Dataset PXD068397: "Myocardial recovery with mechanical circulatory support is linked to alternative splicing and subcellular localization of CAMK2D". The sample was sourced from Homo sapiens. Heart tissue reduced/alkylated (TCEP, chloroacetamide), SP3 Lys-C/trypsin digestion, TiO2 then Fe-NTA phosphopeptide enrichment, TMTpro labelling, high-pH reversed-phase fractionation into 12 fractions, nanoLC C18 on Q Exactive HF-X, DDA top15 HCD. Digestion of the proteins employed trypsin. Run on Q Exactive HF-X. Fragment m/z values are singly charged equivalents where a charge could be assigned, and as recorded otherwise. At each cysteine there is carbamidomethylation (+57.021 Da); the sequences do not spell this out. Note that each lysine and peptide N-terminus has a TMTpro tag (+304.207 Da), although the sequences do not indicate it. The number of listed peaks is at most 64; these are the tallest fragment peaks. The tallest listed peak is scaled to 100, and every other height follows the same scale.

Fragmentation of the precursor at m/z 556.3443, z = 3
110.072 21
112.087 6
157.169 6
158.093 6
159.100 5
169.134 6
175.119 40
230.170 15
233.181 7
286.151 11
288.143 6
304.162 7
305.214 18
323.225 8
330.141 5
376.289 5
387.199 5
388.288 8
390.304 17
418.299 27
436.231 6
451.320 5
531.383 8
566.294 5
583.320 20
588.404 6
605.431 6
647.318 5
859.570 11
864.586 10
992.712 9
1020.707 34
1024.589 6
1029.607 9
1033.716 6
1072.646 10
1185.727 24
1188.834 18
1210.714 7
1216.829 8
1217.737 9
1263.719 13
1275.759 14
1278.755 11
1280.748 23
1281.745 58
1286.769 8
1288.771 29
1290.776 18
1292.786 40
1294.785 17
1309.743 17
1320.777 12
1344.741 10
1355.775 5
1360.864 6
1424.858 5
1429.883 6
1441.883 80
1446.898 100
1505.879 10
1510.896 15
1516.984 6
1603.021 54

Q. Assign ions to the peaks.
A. 175.119 [y1+ +R] | 304.162 [y2+ +E] | 647.318 [y5+ +PVM(ox)] | 418.299 [b1+ +I] | 531.383 [b2+ +L] | 588.404 [b3+ +G] | 1020.707 [b4+ +K] | 1216.829 [b6+ +PV] | 158.093 [y1-NH3+] | 286.151 [y2-H2O+] | 387.199 [y3-CH4SO+] | 583.320 [y5-CH4SO+] | 1072.646 [y7-CH4SO+] | 1185.727 [y8-CH4SO+] | 390.304 [a1+] | 992.712 [a4+] | 1188.834 [a6+] | 112.087 [imm(R-NH3)] | 305.214 [tag ion]

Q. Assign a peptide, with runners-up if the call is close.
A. ILGKPVM(ox)ER (0.99)

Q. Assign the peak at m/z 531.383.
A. That's b2+ at m/z 531.383, in other words the first 2 residues (IL), charge 1+.